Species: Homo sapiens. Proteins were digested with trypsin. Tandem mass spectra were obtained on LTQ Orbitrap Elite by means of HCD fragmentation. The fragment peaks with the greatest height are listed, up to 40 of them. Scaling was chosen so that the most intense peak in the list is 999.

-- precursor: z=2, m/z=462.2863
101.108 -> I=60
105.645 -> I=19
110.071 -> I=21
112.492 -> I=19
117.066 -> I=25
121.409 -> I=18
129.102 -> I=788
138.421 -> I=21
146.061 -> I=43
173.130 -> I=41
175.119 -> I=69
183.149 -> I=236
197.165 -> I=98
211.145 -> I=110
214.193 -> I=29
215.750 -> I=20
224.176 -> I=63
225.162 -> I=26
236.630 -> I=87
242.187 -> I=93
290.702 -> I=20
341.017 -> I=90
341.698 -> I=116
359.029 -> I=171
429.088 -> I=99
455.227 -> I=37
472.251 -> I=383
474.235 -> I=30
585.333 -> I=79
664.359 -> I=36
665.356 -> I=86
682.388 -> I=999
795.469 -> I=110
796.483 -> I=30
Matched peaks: 175.119 -> y1 +R | 472.251 -> y4 +PAE | 236.630 -> y4++ | 585.333 -> y5 +L | 682.388 -> y6 +P | 341.698 -> y6++ | 795.469 -> y7 +L | 242.187 -> b2 +KL | 455.227 -> y4-NH3 | 665.356 -> y6-NH3 | 224.176 -> b2-H2O | 225.162 -> b2-NH3 | 101.108 -> a1 | 214.193 -> a2 | 183.149 -> internal LP-CO | 211.145 -> internal LP
Proposed sequence: KLPLPAER, firm
PTMs: none; Molecular formula: C42H74N12O11; Theoretical neutral mass: 922.5600 Da; Precursor mass error: -2.1 ppm; Intensity explained: 62%; Bond coverage: 5 of 7; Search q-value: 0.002; Protein: Segment polarity protein dishevelled homolog DVL-3 (DVL3, Q92997); Cleavage: one end was not made by the enzyme; Stretches of unproven order: P5-E7